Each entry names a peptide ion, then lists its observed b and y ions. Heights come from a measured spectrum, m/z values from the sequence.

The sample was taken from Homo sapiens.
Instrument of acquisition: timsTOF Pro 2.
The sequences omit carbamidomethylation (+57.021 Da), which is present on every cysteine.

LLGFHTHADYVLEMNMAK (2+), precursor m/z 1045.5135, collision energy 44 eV
218.150[836] (y2)
349.190[245] (y3)
568.324[632] (b5)
594.274[245] (y5)
669.372[245] (b6)
723.316[999] (y6)
806.431[571] (b7)
836.400[693] (y7)
877.468[673] (b8)
935.469[510] (y8)
992.495[530] (b9)
1098.532[489] (y9)

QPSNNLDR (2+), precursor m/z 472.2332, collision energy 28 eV
290.146[452] (y2)
403.230[276] (y3)
517.273[312] (y4)
631.316[307] (y5)
718.348[999] (y6)
769.348[118] (b7)
815.401[181] (y7)

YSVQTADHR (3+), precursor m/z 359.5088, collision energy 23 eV
251.103[999] (b2)
312.178[659] (y2)
364.178[744] (y6²⁺)
427.205[273] (y3)
478.230[339] (b4)
498.242[320] (y4)
599.290[471] (y5)
727.348[698] (y6)
826.417[217] (y7)

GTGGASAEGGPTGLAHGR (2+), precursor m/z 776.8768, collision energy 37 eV
273.119[440] (b4)
344.156[660] (b5)
369.199[880] (y3)
440.236[999] (y4)
553.320[626] (y5)
610.342[745] (y6)
631.268[474] (b8)
688.290[186] (b9)
711.390[406] (y7)
808.442[406] (y8)
865.464[762] (y9)
922.485[491] (y10)
1051.528[643] (y11)

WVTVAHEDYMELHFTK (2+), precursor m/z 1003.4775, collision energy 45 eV
387.203[400] (b3)
486.271[999] (b4)
532.288[490] (y4)
557.308[726] (b5)
645.372[381] (y5)
774.414[581] (y6)
823.410[672] (b7)
938.437[200] (b8)
1068.518[236] (y8)
1449.647[182] (y11)

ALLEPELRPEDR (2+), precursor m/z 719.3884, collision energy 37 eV
290.146[183] (y2)
298.213[202] (b3)
427.255[999] (b4)
516.241[220] (y4)
785.426[513] (y6)
914.469[229] (y7)
1011.522[92] (y8)
1263.658[220] (b11)

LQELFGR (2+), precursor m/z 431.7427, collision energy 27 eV
232.140[202] (y2)
242.150[91] (b2)
371.193[202] (b3)
379.209[286] (y3)
492.293[528] (y4)
621.336[999] (y5)
631.345[155] (b5)
749.394[336] (y6)

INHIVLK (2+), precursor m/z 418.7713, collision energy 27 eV
260.197[268] (y2)
359.265[171] (y3)
365.193[999] (b3)
472.349[347] (y4)
478.277[591] (b4)
577.346[360] (b5)
609.408[335] (y5)
723.451[481] (y6)

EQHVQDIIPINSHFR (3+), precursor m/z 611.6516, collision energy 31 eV
395.167[839] (b3)
435.733[999] (y7²⁺)
492.275[715] (y8²⁺)
494.236[358] (b4)
530.775[518] (b9²⁺)
546.278[691] (y4)
660.321[296] (y5)
737.321[296] (b6)
773.405[679] (y6)
850.405[567] (b7)
852.452[308] (y14²⁺)
870.458[789] (y7)
963.489[617] (b8)
983.542[567] (y8)
1060.542[123] (b9)

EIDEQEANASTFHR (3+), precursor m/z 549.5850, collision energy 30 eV
312.178[85] (y2)
358.161[393] (b3)
416.707[529] (y7²⁺)
452.225[427] (y8²⁺)
459.246[854] (y3)
487.203[307] (b4)
516.747[973] (y9²⁺)
560.294[999] (y4)
580.776[435] (y10²⁺)
615.262[418] (b5)
645.297[444] (y11²⁺)
647.326[692] (y5)
702.811[606] (y12²⁺)
718.363[743] (y6)
744.305[213] (b6)
815.342[341] (b7)
832.406[700] (y7)
903.443[384] (y8)
929.385[248] (b8)
1032.486[299] (y9)
1160.544[205] (y10)

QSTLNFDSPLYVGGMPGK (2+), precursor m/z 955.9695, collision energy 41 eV
216.098[400] (b2)
301.187[333] (y3)
317.146[358] (b3)
430.230[450] (b4)
432.228[466] (y4)
489.249[216] (y5)
544.273[441] (b5)
546.270[999] (y6)
645.339[549] (y7)
691.341[941] (b6)
806.368[183] (b7)
808.402[225] (y8)
893.400[108] (b8)
990.453[83] (b9)
1018.539[441] (y10)
1103.537[92] (b10)
1105.571[175] (y11)
1220.598[416] (y12)
1367.666[100] (y13)

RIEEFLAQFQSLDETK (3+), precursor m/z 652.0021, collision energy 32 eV
377.203[323] (y3)
394.719[507] (b6²⁺)
399.235[230] (b3)
430.237[592] (b7²⁺)
484.240[361] (y8²⁺)
492.230[446] (y4)
494.267[476] (b8²⁺)
528.278[484] (b4)
548.269[392] (y9²⁺)
567.801[100] (b9²⁺)
605.314[92] (y5)
675.346[730] (b5)
692.346[999] (y6)
788.430[715] (b6)
820.405[177] (y7)
842.907[92] (y14²⁺)
859.467[400] (b7)
967.473[261] (y8)
987.526[500] (b8)
1095.532[423] (y9)

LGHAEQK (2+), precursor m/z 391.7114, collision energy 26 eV
275.171[315] (y2)
308.172[484] (b3)
379.209[415] (b4)
404.214[277] (y3)
475.251[999] (y4)
508.251[553] (b5)
612.310[430] (y5)
636.310[169] (b6)
669.331[500] (y6)